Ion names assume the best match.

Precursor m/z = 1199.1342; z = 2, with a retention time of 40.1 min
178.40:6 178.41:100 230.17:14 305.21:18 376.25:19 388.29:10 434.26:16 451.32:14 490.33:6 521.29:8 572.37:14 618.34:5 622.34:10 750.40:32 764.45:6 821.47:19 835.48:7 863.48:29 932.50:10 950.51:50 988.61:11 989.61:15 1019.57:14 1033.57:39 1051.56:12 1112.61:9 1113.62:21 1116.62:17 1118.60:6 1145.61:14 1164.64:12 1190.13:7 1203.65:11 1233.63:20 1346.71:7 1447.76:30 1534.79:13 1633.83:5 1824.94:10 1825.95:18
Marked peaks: 305.21 [intact tag], 434.26 [b1+], 490.33 [internal GK(+304.21)], 521.29 [b2+], 622.34 [b3+], 750.40 [b4+], 764.45 [y4+], 821.47 [y5+], 835.48 [a5+], 863.48 [b5+], 932.50 [b6-H2O+], 950.51 [b6+], 1033.57 [b14++], 1051.56 [y7+], 1118.60 [b8+], 1164.64 [y8+], 1190.13 [precursor-H2O++], 1233.63 [b9+], 1346.71 [b10+], 1447.76 [b11+], 1534.79 [y12+], 1633.83 [b13+]
Hits:
1) (+304.21)-ESTQLSPADLTEGK(+304.21)PTD | 0.99
Formula: C90[13C]14H171N21[15N]4O38; Calculated monoisotopic mass: 2396.2568 Da; Share of listed intensity explained: 53%; Organism: Homo sapiens; Termini: one end was not made by the enzyme; Stretches of unproven order: P7-A8, P15-D17

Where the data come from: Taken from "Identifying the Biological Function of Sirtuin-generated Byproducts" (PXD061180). The specimen is from Homo sapiens. Sample details: strain: HCT116; material: cell lysate; extract: soluble fraction after 48-58 °C heat gradient; multiplexed treatments: water control, O-acetyl-ADP-ribose, ADP-ribose, nicotinamide, NAD, AMP (1 mM each). Digestion enzyme: trypsin. The spectra come from Orbitrap Fusion Lumos, and fragmentation was by HCD.